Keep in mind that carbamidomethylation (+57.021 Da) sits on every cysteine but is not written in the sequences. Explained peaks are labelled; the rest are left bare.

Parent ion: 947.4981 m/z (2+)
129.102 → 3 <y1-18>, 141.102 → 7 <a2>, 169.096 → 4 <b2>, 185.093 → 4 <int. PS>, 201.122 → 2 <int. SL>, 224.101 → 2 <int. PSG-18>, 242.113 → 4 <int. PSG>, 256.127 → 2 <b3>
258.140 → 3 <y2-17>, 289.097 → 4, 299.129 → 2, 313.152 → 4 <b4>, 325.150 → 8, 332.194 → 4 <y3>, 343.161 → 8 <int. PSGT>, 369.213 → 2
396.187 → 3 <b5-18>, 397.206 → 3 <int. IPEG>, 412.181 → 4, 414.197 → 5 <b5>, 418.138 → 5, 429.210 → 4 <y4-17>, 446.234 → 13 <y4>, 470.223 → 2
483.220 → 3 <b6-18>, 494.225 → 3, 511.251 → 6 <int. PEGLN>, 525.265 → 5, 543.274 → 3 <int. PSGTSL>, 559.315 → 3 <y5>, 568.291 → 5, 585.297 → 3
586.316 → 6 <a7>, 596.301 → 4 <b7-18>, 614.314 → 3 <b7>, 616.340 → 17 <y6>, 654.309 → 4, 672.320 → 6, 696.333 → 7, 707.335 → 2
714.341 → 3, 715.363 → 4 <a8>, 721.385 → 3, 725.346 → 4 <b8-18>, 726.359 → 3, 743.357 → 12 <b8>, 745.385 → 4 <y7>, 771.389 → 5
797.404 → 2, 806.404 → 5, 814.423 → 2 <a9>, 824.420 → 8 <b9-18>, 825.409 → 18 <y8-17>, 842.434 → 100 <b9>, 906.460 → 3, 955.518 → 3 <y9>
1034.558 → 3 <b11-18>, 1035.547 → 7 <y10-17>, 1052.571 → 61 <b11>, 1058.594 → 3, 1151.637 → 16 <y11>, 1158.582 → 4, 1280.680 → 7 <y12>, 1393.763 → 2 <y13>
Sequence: APSGTSLEVPIPEGLNGQK [0.99]
Theoretical neutral mass: 1892.9844 Da
Precursor mass error: -1.4 ppm
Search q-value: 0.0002
Neutral mass: 1892.982 Da
Order taken from the database: A1-P2, G17-K19

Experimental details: Sample details: material: cells. Cleaved with trypsin. Instrument used: Orbitrap Fusion Lumos.